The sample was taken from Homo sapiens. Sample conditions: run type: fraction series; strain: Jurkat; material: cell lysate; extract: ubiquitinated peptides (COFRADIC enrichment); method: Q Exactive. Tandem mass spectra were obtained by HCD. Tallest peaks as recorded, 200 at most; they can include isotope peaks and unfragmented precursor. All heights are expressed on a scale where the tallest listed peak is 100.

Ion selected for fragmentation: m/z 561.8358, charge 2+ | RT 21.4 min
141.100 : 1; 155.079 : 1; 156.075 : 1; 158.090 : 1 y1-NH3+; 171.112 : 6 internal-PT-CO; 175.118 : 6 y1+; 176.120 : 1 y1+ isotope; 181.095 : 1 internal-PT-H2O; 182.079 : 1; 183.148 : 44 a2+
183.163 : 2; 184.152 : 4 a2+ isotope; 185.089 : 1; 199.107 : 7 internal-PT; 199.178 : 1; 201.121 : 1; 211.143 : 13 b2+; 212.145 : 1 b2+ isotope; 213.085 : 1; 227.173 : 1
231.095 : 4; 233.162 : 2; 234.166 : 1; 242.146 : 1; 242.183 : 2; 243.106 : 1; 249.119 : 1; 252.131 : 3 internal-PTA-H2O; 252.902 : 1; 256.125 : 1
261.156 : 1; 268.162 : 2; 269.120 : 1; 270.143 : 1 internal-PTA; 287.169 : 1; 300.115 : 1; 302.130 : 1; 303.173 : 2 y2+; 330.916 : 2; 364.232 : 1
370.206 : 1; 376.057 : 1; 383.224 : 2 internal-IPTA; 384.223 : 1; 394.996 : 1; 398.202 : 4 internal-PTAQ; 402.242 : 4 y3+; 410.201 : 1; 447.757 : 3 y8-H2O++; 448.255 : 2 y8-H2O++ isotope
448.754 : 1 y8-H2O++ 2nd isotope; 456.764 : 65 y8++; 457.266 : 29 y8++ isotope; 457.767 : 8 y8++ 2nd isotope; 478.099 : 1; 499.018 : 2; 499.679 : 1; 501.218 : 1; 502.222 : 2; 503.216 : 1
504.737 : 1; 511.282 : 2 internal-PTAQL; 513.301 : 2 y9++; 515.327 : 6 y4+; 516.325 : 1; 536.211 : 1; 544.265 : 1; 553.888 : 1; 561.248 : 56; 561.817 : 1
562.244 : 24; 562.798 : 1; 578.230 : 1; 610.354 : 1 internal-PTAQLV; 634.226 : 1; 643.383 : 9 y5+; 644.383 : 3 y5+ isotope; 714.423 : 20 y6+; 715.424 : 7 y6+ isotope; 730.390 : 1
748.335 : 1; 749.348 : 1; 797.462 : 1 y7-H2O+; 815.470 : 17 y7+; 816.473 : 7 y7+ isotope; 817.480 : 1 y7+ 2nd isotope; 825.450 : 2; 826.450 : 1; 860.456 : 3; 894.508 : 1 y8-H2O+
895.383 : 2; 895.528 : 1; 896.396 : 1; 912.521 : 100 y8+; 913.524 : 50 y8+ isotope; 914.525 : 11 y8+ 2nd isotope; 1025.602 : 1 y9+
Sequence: PIPTAQLVQR (very high)
Mods: none
Mass error: +1.2 ppm
Matched intensity: 77%
From protein: Proteasome subunit alpha type-2 (PSMA2, P25787)
Precursor neutral mass: 1121.657 Da
Residues whose order the peaks leave open: none